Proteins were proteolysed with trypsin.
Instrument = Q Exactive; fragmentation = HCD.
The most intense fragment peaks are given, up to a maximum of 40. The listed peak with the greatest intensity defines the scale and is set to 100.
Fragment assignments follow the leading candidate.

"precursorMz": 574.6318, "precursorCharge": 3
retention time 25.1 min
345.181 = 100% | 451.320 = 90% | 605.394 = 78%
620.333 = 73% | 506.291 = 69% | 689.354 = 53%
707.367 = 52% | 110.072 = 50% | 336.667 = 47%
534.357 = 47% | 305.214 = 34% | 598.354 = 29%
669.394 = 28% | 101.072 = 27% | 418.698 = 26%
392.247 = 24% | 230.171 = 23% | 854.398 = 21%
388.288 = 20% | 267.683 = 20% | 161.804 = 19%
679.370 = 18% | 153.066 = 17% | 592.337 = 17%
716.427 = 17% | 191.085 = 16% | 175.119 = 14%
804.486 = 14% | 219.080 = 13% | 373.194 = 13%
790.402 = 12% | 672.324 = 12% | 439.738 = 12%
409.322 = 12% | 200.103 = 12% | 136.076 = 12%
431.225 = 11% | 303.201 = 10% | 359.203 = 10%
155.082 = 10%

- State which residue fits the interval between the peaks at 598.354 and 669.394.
  The spacing of 71.040 matches alanine (A), whose residue mass is 71.037.

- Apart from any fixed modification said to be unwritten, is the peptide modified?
  Yes, report a TMTpro tag on the N-terminus, oxidation on M5, oxidation on M9 and a TMTpro tag on K10.

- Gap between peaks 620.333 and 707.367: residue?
  The two peaks differ by 87.034; this matches serine (S), residue mass 87.032.

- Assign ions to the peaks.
  451.320 (y1) | 598.354 (y2) | 669.394 (y3) | 392.247 (b1) | 506.291 (b2) | 620.333 (b3) | 707.367 (b4) | 854.398 (b5) | 534.357 (y2-64) | 605.394 (y3-64) | 804.486 (y5-64) | 689.354 (b4-18) | 790.402 (b5-64) | 592.337 (a3) | 679.370 (a4) | 101.072 (imm. Q) | 305.214 (tag ion)

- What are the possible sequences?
  [+304.2071]-SNNSM[+15.9949]AQAM[+15.9949]K[+304.2071] (confidence 0.99)

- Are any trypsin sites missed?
  Count: 0.

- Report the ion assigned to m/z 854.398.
  The signal at m/z 854.398 is annotated b5: the first 5 residues (SNNSM), charge 1+.